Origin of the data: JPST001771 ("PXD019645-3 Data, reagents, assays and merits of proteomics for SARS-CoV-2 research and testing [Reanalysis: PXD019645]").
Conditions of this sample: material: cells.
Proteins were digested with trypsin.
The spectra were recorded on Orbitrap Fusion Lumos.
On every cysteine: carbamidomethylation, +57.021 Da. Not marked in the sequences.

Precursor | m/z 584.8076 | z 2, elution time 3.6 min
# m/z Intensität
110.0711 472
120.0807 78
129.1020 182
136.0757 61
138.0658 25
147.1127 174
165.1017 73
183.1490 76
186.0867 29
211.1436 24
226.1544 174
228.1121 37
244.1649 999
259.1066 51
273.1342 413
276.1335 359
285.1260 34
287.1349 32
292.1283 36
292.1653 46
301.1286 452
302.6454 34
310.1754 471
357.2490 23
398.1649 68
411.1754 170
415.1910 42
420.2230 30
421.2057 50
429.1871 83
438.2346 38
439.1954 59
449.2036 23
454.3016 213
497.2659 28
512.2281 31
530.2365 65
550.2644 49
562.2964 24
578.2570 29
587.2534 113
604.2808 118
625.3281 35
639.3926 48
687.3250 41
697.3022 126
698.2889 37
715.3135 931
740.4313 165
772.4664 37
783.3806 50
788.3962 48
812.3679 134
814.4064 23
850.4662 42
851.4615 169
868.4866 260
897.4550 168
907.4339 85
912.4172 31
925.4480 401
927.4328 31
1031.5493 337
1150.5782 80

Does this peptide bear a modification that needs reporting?
No reportable modification.

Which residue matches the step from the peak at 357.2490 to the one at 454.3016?
The gap is 97.0526, which matches proline (P), residue mass 97.0528.

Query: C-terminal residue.
K = lysine.

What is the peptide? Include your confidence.
HYQTGQPLPK (confidence 0.99)

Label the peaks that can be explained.
110.0711 [immonium H]; 129.1020 [y1-H2O]; 136.0757 [immonium Y]; 147.1127 [y1]; 183.1490 [internal-PL-CO]; 186.0867 [internal-GQ]; 211.1436 [internal-PL]; 226.1544 [y2-H2O]; 244.1649 [y2]; 273.1342 [a2]; 285.1260 [b5-H2O(2+)]; 287.1349 [internal-QTG]; 292.1283 [internal-YQ]; 301.1286 [b2]; 357.2490 [y3]; 411.1754 [b3-H2O]; 415.1910 [internal-QTGQ]; 429.1871 [b3]; 454.3016 [y4]; 512.2281 [b4-H2O]; 530.2365 [b4]; 587.2534 [b5]; 697.3022 [b6-H2O]; 698.2889 [b6-NH3]; 715.3135 [b6]; 740.4313 [y7]; 812.3679 [b7]; 851.4615 [y8-NH3]; 868.4866 [y8]; 897.4550 [a8]; 907.4339 [b8-H2O]; 925.4480 [b8]; 1031.5493 [y9]

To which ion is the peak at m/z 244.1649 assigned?
The peak at m/z 244.1649 is assigned to y2, which represents the last 2 residues (PK), charge 1+.